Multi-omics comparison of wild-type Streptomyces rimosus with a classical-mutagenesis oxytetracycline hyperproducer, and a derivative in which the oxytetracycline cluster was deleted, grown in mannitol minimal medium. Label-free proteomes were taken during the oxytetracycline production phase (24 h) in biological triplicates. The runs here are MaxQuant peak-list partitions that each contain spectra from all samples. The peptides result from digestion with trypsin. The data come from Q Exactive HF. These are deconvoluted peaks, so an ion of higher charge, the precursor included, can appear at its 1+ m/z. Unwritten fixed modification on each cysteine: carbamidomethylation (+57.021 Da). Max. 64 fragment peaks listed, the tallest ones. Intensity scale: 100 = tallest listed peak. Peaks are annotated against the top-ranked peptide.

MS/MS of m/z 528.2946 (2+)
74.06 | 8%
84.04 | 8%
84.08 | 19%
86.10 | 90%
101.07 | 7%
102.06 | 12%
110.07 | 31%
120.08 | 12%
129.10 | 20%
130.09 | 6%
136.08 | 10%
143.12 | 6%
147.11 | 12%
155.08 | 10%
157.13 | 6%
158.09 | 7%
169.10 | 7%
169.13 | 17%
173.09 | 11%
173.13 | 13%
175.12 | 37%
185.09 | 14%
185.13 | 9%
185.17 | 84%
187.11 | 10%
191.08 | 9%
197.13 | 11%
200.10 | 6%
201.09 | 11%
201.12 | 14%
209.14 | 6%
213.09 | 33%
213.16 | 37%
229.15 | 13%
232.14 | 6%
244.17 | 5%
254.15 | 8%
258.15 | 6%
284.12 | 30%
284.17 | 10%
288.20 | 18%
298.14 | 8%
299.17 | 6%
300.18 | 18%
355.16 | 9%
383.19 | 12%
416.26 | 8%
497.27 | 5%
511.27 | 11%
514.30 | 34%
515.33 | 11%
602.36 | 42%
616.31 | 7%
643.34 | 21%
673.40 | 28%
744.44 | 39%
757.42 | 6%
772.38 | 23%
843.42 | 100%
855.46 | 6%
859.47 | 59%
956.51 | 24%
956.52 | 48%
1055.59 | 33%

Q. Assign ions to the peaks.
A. 175.12 (y1 +R), 416.26 (y4 +AAV), 515.33 (y5 +V), 602.36 (y6 +S), 673.40 (y7 +A), 744.44 (y8 +A), 859.47 (y9 +D), 956.52 (y10 +P), 197.13 (b2 +VP), 383.19 (b4 +DA), 158.09 (y1-NH3), 169.13 (a2), 1055.59 (p), 258.15 (int. ASV), 284.12 (int. PDA), 355.16 (int. PDAA)

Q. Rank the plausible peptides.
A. VPDAASVAAVR [99%]